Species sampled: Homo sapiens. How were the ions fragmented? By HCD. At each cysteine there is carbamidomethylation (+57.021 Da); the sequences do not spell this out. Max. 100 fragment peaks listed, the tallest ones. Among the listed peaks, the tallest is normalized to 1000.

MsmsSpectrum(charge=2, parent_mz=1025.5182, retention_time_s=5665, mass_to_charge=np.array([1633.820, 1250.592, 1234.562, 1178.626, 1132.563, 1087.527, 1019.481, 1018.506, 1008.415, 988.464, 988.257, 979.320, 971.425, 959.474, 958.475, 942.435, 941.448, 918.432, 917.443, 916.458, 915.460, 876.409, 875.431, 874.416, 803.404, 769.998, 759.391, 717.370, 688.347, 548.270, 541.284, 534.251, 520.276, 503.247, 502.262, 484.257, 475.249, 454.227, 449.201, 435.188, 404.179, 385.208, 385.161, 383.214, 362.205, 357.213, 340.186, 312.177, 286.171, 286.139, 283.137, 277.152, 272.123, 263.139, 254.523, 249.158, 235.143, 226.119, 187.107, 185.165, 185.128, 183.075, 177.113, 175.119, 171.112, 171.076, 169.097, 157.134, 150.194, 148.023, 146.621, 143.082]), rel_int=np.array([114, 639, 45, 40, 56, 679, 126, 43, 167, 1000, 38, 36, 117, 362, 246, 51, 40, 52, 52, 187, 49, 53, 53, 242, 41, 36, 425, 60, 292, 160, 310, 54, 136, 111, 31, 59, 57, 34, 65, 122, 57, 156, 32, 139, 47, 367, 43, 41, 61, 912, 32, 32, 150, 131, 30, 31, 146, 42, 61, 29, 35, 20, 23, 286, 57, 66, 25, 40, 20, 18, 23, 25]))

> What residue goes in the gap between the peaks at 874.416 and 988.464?
The gap amounts to 114.048; the matching residue is asparagine (N) at residue mass 114.043.

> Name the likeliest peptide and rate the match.
SLSKLGDVYVNDAFGTAHR, 0.98

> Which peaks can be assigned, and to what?
| m/z | ion |
|---|---|
| 175.119 | y1 |
| 312.177 | y2 |
| 383.214 | y3 |
| 484.257 | y4 |
| 541.284 | y5 |
| 688.347 | y6 |
| 759.391 | y7 |
| 874.416 | y8 |
| 988.464 | y9 |
| 1087.527 | y10 |
| 1250.592 | y11 |
| 971.425 | y9-NH3 |
| 916.458 | y17-H2O++ |
| 171.112 | LG internal |
| 235.143 | VY-CO internal |
| 263.139 | VY internal |
| 272.123 | GDV internal |
| 286.139 | LGD internal |
| 362.205 | VYV internal |
| 385.208 | LGDV internal |
| 435.188 | GDVY internal |

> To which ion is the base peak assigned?
Ion y9 is the peak at m/z 988.464: the last 9 residues (NDAFGTAHR), charge 1+.

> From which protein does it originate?
Phosphoglycerate kinase 1 (PGK1, P00558), residues 153 to 171 (not unique: other genes encoding it, 1).

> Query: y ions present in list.
y1, y2, y3, y4, y5, y6, y7, y8, y9, y10 and y11.